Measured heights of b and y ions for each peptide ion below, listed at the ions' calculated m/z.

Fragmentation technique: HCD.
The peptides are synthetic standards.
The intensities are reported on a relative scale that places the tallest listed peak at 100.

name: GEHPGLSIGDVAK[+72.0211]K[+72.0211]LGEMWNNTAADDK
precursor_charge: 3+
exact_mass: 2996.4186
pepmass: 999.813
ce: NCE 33
masses: [147.113, 187.071, 262.140, 296.148, 324.130, 377.167, 448.204, 478.204, 519.241, 591.289, 620.289, 678.321, 734.332, 767.399, 791.405, 848.374, 963.453, 1034.454, 1062.521, 1133.559, 1165.494, 1294.537, 1333.675, 1351.558, 1464.642, 1533.791, 1664.758]
heights: [40.5, 17.3, 84.4, 8.0, 19.2, 59.2, 66.6, 9.9, 65.5, 31.6, 47.6, 19.9, 59.3, 12.2, 26.1, 89.4, 94.0, 82.9, 50.4, 95.1, 53.6, 21.9, 88.8, 100.0, 48.0, 25.8, 11.4]
assignment: ["y1", "b2", "y2", "b6++", "b3", "y3", "y4", "b5", "y5", "b6", "y6", "b7", "y7", "b14++", "b8", "y8", "b10", "y9", "b11", "b12", "y10", "y11", "b13", "y12", "y13", "b14", "y14"]

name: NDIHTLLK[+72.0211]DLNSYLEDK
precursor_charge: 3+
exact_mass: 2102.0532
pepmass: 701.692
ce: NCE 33
masses: [147.113, 230.077, 262.140, 343.161, 391.182, 480.220, 504.266, 561.793, 581.268, 667.330, 694.352, 754.362, 807.436, 868.405, 981.489, 1007.552, 1096.516, 1122.579, 1235.663, 1296.632]
heights: [24.1, 20.0, 52.1, 13.8, 33.1, 33.2, 54.5, 7.2, 47.8, 36.5, 65.7, 69.6, 78.8, 100.0, 28.0, 22.0, 50.7, 67.6, 6.8, 13.4]
assignment: ["y1", "b2", "y2", "b3", "y3", "b4", "y4", "b9++", "b5", "y5", "b6", "y6", "b7", "y7", "y8", "b8", "y9", "b9", "b10", "y10"]

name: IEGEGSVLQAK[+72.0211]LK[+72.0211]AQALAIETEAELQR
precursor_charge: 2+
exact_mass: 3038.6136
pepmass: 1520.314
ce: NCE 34
masses: [175.119, 243.134, 300.155, 303.178, 416.262, 429.198, 486.219, 545.304, 616.341, 672.320, 745.384, 846.432, 913.463, 975.474, 984.500, 1088.558, 1159.595, 1184.616, 1272.679, 1297.700, 1343.717, 1471.775, 1542.812, 1742.928, 1856.012]
heights: [30.5, 6.4, 7.2, 15.5, 34.4, 6.4, 5.1, 14.8, 38.6, 21.4, 15.8, 56.8, 9.0, 83.6, 15.4, 69.0, 96.1, 17.4, 54.8, 10.2, 54.5, 58.3, 100.0, 62.6, 40.3]
assignment: ["y1", "b2", "b3", "y2", "y3", "b4", "b5", "y4", "y5", "b7", "y6", "y7", "b9", "y8", "b10", "y9", "y10", "b11", "y11", "b12", "y12", "y13", "y14", "y15", "y16"]

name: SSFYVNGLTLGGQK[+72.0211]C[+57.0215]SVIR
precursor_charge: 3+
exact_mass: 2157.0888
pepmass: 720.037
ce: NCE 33
masses: [175.071, 175.119, 288.203, 322.140, 387.271, 474.303, 730.898, 918.985, 1019.530, 1076.552]
heights: [19.7, 100.0, 42.2, 32.8, 13.3, 46.0, 10.7, 14.6, 24.9, 65.8]
assignment: ["b2", "y1", "y2", "b3", "y3", "y4", "y13++", "y16++", "y8", "y9"]